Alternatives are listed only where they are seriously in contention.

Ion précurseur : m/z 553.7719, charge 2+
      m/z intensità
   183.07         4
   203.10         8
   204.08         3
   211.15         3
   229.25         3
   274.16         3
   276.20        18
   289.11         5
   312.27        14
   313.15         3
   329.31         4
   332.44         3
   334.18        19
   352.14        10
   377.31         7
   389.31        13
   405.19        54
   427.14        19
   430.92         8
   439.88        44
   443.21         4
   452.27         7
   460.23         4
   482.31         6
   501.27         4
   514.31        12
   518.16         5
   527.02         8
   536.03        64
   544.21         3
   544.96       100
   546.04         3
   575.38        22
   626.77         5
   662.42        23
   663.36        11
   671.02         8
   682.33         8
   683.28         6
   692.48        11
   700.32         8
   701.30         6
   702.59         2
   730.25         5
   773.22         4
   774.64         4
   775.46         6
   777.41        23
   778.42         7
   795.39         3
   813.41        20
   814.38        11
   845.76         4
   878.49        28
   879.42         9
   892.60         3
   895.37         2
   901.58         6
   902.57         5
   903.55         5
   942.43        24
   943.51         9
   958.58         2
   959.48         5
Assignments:
211.15: b2-H2O
229.25: b2
276.20: y2
312.27: b3-H2O
389.31: y3
427.14: b4-H2O
430.92: y7-H2O++
439.88: y7++
514.31: b5-H2O
544.96: parent-H2O++
575.38: y4
662.42: y5
663.36: y5 13C
700.32: b6-H2O
777.41: y6
778.42: y6 13C
813.41: b7-H2O
814.38: b7-H2O 13C
878.49: y7
879.42: y7 13C
942.43: b8-H2O
943.51: b8-H2O 13C
959.48: y8-H2O
Suggested sequence: EVTDSWIEK
Probability: 0.99
Alternative assignments: n/a
Formula: C49H75N11O18
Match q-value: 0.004
Observed mass: 1105.529 Da

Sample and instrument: Sample: Eubacterium limosum. Sample details: strain: ATCC 8486; material: cells; medium: defined medium with 50 mM proline betaine; treatment: growth substrate proline betaine. The sample was digested using trypsin. Acquisition was done on Orbitrap Fusion. Fragment tolerance: 0.5 m/z.